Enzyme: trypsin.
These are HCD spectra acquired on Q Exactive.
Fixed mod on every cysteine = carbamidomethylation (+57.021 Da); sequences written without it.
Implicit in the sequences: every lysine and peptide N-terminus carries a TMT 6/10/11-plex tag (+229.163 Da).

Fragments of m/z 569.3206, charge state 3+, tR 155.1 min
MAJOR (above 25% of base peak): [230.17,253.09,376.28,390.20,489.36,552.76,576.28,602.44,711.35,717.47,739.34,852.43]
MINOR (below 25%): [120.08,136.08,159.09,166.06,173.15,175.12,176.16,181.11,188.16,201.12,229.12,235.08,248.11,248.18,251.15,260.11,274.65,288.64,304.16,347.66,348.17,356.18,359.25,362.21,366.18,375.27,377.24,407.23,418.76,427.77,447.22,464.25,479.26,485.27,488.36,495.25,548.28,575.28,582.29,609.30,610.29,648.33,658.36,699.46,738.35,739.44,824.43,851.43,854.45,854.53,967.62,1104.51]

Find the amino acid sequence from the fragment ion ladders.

Precursor (3+) at m/z 569.3206: neutral mass 1704.940 Da.

Starting from water plus a proton (19.018), the y series reads from the C-terminus:
y1 376.28: +357.26 = K(+229.16)
y2 489.36: +113.08 = L/I
y3 602.44: +113.08 = L/I
y4 717.47: +115.03 = D
y5 854.53: +137.06 = H
y6 967.62: +113.09 = L/I
Gap between the last y ion and the whole peptide (MH+): 738.33 = a gap (residues unknown)

Reading from the N-terminal end, the b series starts at a proton (1.007):
b1 390.20: +389.19 = C(+57.02) with the terminal +229.16
b2 576.28: +186.08 = W
b3 739.34: +163.06 = Y
b4 852.43: +113.09 = L/I
b6 1104.51: +252.08 = a gap (could be D + H, in either order)
The whole peptide (MH+ - H2O) lies 583.43 above the last b ion, matching a gap (residues unknown)

Assigned peptide CWYIHDLLK, theoretical mass 1704.943 Da. Note that the steps do not separate L from I.

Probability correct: 99%
Annotated peaks:
m/z 136.08: imm(Y)
m/z 159.09: imm(W)
m/z 201.12: int DL-CO
m/z 229.12: int DL
m/z 230.17: intact tag
m/z 251.15: int IH
m/z 253.09: int HD
m/z 359.25: y1-NH3
m/z 362.21: a1
m/z 366.18: int IHD
m/z 376.28: y1
m/z 390.20: b1
m/z 418.76: y5-H2O^2
m/z 427.77: y5^2
m/z 479.26: int IHDL
m/z 489.36: y2
m/z 495.25: b5^2
m/z 548.28: a2
m/z 552.76: b6^2
m/z 576.28: b2
m/z 602.44: y3
m/z 609.30: b7^2
m/z 699.46: y4-H2O
m/z 711.35: a3
m/z 717.47: y4
m/z 739.34: b3
m/z 824.43: a4
m/z 852.43: b4
m/z 854.53: y5
m/z 967.62: y6
m/z 1104.51: b6